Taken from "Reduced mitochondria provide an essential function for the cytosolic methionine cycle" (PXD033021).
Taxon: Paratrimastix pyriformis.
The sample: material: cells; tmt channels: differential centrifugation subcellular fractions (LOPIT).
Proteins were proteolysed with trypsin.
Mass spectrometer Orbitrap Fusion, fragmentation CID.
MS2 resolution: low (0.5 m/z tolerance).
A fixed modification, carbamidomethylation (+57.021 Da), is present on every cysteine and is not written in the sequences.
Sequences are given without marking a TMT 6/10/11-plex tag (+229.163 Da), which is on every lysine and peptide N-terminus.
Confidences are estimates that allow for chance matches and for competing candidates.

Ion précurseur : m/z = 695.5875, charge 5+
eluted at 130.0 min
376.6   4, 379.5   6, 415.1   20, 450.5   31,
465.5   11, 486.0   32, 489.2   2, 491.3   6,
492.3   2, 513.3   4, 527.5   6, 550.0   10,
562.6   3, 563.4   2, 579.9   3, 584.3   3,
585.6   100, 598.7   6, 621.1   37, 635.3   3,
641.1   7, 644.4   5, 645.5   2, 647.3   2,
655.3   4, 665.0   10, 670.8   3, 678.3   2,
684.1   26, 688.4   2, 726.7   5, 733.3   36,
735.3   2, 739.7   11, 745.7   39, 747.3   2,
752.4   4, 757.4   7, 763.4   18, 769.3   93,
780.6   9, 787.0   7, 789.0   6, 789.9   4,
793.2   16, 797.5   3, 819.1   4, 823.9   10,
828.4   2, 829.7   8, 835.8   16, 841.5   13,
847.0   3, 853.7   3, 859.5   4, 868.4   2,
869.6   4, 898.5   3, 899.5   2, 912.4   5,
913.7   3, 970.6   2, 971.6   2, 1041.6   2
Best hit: FAPVIAAAQAAPGWVGTTAAPTAAGQAAAAAHK
Estimated confidence: very strong, 99%
PTMs: only the fixed ones; Molecular formula: C152[13C]8H251N41[15N]2O43; Monoisotopic mass: 3472.8985 Da; Intensity explained: 66%; Bond coverage: 14 of 32; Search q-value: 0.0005; From protein: Hydroxylamine reductase (PAPYR_324, A0ABQ8UZS3); Position in protein: 351-383; Taxon: Paratrimastix pyriformis; Measured neutral mass: 3472.901 Da
Fragment annotation:
513.3 → y2
584.3 → y3
655.3 → y4
797.5 → y6
733.3 → y14++
819.1 → y16++
745.7 → y22+++
769.3 → y23+++
793.2 → y24+++
835.8 → y25+++
644.4 → b4
757.4 → b5
828.4 → b6
415.1 → b6++
450.5 → b7++
970.6 → b8
486.0 → b8++
550.0 → b9++
585.6 → b10++
621.1 → b11++
645.5 → b4 iso1
971.6 → b8 iso1